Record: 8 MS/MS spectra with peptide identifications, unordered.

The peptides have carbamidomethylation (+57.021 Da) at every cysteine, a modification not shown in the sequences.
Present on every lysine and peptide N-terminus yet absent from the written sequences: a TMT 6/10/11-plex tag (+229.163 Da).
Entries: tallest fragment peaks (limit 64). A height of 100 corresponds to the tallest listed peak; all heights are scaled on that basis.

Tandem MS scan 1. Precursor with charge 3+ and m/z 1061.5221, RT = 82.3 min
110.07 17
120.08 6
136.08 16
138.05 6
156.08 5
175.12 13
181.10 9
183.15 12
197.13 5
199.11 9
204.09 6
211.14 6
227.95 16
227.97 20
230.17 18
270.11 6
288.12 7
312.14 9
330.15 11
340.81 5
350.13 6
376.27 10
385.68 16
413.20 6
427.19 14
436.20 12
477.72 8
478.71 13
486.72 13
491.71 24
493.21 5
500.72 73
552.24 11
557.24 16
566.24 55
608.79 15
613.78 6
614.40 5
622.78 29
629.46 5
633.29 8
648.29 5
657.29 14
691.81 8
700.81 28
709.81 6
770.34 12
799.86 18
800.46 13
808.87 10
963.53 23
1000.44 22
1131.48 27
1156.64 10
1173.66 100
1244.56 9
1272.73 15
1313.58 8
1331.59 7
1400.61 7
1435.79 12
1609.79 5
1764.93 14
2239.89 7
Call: NCEHTEMISSPTMYVPIYGEVNIIR
Match probability: 99%
Modified residues: only the fixed ones
Precursor error: -0.1 ppm
Peak labels: [(175.12, "y1"), (614.40, "y5"), (800.46, "y7"), (963.53, "y8"), (1173.66, "y10"), (1272.73, "y11"), (1435.79, "y12"), (1764.93, "y15"), (633.29, "b3"), (770.34, "b4"), (385.68, "b4^2"), (436.20, "b5^2"), (1000.44, "b6"), (500.72, "b6^2"), (1131.48, "b7"), (566.24, "b7^2"), (1244.56, "b8"), (622.78, "b8^2"), (1331.59, "b9"), (709.81, "b10^2"), (808.87, "b12^2"), (1156.64, "y10-17"), (427.19, "b5-18^2"), (491.71, "b6-18^2"), (557.24, "b7-18^2"), (613.78, "b8-18^2"), (1313.58, "b9-18"), (657.29, "b9-18^2"), (1400.61, "b10-18"), (700.81, "b10-18^2"), (799.86, "b12-18^2"), (181.10, "internal PT-18"), (183.15, "internal PI-28"), (197.13, "internal VP"), (199.11, "internal PT"), (211.14, "internal PI"), (312.14, "internal PTM-18"), (330.15, "internal PTM"), (350.13, "internal YGE"), (493.21, "internal PTMY"), (110.07, "imm(H)"), (136.08, "imm(Y)"), (230.17, "cleaved tag")]

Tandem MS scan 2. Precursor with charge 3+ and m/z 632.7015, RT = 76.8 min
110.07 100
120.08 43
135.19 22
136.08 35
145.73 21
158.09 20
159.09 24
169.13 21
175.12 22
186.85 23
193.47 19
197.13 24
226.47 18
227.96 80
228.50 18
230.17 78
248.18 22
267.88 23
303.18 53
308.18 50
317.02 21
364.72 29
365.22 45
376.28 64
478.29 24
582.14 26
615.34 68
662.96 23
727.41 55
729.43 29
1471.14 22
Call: TFHLLQTVPVLDQR
Match probability: 90%
Modified residues: only the fixed ones
Precursor error: -0.3 ppm
Protein match: Protein mahjong (mahj, Q9W2F2)
Species: Drosophila melanogaster
Peak labels: [(175.12, "y1"), (303.18, "y2"), (727.41, "y6"), (478.29, "b2"), (615.34, "b3"), (308.18, "b3^2"), (364.72, "b4^2"), (158.09, "y1-17"), (169.13, "internal VP-28"), (197.13, "internal VP"), (110.07, "imm(H)"), (120.08, "imm(F)"), (230.17, "cleaved tag")]

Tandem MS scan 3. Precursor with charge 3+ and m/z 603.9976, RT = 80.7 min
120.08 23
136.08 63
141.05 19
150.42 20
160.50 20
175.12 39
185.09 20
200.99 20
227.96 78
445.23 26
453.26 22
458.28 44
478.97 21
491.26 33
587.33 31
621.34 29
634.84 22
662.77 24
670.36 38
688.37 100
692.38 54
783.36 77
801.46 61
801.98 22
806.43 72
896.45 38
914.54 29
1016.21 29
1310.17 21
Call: LDETIILYETSQR
Match probability: 99%
Modified residues: only the fixed ones
Precursor error: -0.7 ppm
Protein match: Paramyosin, long form (Prm, P35415)
Species: Drosophila melanogaster
Peak labels: [(175.12, "y1"), (491.26, "y4"), (783.36, "y6"), (896.45, "y7"), (458.28, "b2"), (587.33, "b3"), (688.37, "b4"), (801.46, "b5"), (914.54, "b6"), (670.36, "b4-18"), (136.08, "imm(Y)")]

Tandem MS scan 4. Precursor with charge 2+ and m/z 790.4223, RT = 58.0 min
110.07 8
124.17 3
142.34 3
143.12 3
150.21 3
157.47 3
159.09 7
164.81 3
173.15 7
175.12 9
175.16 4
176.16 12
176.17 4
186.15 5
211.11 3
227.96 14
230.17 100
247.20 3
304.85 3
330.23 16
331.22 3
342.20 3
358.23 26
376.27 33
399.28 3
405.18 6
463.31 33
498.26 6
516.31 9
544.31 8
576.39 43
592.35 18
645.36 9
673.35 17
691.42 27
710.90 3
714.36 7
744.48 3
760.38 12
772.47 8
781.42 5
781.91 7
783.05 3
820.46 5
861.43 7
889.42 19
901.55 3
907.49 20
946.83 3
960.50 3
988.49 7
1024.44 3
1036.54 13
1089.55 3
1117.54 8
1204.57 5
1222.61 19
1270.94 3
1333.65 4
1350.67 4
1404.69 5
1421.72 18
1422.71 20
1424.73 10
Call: QWESEVESK
Match probability: 99%
Modified residues: only the fixed ones
Precursor error: +0.3 ppm
Peak labels: [(376.27, "y1"), (463.31, "y2"), (592.35, "y3"), (691.42, "y4"), (820.46, "y5"), (907.49, "y6"), (1036.54, "y7"), (1222.61, "y8"), (358.23, "b1"), (544.31, "b2"), (673.35, "b3"), (760.38, "b4"), (889.42, "b5"), (988.49, "b6"), (1117.54, "b7"), (1204.57, "b8"), (330.23, "a1"), (516.31, "a2"), (645.36, "a3"), (861.43, "a5"), (960.50, "a6"), (781.42, "p-18^2"), (781.91, "p-17^2"), (159.09, "imm(W)"), (230.17, "cleaved tag")]

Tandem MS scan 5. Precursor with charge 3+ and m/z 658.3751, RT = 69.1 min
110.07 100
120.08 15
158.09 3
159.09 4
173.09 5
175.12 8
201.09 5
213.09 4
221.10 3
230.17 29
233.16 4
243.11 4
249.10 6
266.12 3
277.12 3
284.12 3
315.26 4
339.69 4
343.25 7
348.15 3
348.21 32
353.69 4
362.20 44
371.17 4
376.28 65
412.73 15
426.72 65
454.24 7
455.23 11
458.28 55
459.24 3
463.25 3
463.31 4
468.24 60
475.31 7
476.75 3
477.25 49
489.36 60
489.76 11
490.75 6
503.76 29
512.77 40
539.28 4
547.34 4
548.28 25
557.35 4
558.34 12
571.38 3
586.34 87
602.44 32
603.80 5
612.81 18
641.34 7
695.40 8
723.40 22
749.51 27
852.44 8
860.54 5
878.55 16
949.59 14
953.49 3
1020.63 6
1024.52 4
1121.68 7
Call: IDQHETAAEFLIK
Match probability: 99%
Modified residues: only the fixed ones
Precursor error: -0.0 ppm
Protein match: Karst, isoform E (kst, A8JNJ6)
Species: Drosophila melanogaster
Peak labels: [(376.28, "y1"), (489.36, "y2"), (602.44, "y3"), (749.51, "y4"), (878.55, "y5"), (949.59, "y6"), (1020.63, "y7"), (1121.68, "y8"), (343.25, "b1"), (458.28, "b2"), (586.34, "b3"), (723.40, "b4"), (362.20, "b4^2"), (852.44, "b5"), (426.72, "b5^2"), (953.49, "b6"), (477.25, "b6^2"), (1024.52, "b7"), (512.77, "b7^2"), (548.28, "b8^2"), (612.81, "b9^2"), (860.54, "y5-18"), (353.69, "b4-17^2"), (468.24, "b6-18^2"), (503.76, "b7-18^2"), (539.28, "b8-18^2"), (603.80, "b9-18^2"), (315.26, "a1"), (558.34, "a3"), (695.40, "a4"), (173.09, "internal TA"), (201.09, "internal AE"), (266.12, "internal QH"), (277.12, "internal EF"), (348.15, "internal AEF"), (110.07, "imm(H)"), (120.08, "imm(F)"), (230.17, "cleaved tag")]

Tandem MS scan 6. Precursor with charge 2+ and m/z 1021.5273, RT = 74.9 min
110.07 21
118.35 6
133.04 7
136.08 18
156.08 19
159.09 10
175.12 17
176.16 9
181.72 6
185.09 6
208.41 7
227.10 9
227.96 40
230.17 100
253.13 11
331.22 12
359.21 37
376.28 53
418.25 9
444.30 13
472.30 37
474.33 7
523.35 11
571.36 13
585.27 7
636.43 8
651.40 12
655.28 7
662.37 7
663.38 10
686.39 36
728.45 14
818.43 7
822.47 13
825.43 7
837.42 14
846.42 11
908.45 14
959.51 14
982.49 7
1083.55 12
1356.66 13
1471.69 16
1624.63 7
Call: ELVDCLTCGNQFK
Match probability: 99%
Modified residues: only the fixed ones
Precursor error: +1.1 ppm
Protein match: Uncharacterized protein (Dmel\CG46440, A0A6H2EFZ8)
Species: Drosophila melanogaster
Peak labels: [(376.28, "y1"), (523.35, "y2"), (651.40, "y3"), (822.47, "y5"), (982.49, "y6"), (1083.55, "y7"), (1356.66, "y9"), (1471.69, "y10"), (359.21, "b1"), (472.30, "b2"), (571.36, "b3"), (686.39, "b4"), (846.42, "b5"), (959.51, "b6"), (331.22, "a1"), (444.30, "a2"), (818.43, "a5"), (133.04, "imm(C(cam))"), (230.17, "cleaved tag")]

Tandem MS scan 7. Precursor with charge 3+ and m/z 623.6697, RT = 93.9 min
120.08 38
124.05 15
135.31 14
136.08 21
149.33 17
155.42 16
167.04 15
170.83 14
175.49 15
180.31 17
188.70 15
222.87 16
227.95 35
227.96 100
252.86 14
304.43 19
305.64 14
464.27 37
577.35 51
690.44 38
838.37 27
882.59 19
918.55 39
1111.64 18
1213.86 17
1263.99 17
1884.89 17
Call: SFLLLDISGENFER
Match probability: 90%
Modified residues: only the fixed ones
Precursor error: -0.5 ppm
Protein match: RE44287p (Dmel\CG13196, Q7JUW8)
Species: Drosophila melanogaster
Peak labels: [(838.37, "y7"), (464.27, "b2"), (577.35, "b3"), (690.44, "b4"), (918.55, "b6"), (120.08, "imm(F)")]

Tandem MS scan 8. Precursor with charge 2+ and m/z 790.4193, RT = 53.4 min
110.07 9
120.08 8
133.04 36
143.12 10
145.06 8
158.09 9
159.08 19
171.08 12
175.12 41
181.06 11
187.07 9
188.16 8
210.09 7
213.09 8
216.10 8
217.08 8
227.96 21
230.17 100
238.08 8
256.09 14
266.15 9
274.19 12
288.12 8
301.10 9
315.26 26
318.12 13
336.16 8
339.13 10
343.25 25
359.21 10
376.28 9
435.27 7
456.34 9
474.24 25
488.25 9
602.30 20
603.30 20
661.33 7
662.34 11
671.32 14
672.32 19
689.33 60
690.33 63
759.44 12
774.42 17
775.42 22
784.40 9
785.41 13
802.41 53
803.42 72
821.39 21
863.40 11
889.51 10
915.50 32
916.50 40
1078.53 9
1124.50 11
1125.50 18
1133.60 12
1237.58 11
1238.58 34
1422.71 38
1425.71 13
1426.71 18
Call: ILSTDSSQAICR
Match probability: 90%
Modified residues: only the fixed ones
Precursor error: +0.1 ppm
Peak labels: [(175.12, "y1"), (821.39, "y7"), (1124.50, "y10"), (1237.58, "y11"), (343.25, "b1"), (456.34, "b2"), (759.44, "b5"), (158.09, "y1-17"), (318.12, "y2-17"), (915.50, "b7-18"), (315.26, "a1"), (133.04, "imm(C(cam))"), (230.17, "cleaved tag")]

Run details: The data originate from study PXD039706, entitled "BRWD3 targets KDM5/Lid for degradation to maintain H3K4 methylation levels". The sample material stems from Drosophila melanogaster. 18-24 h embryos lysed in NP40 buffer; anti-HA magnetic bead IP; methanol/chloroform precipitation, trypsin digestion, TMT10plex labelling, pooled; MudPIT (C18/SCX) nanoLC-MS/MS with data-dependent HCD on Orbitrap. Experimental condition: material: embryos; time: 18-24 h after egg laying; extract: anti-HA immunoprecipitation; mixed conditions: BRWD3-HA IP and Oregon-R control IP, 3 replicates each. Protease: trypsin. Recorded with HCD fragmentation (instrument: Orbitrap Fusion).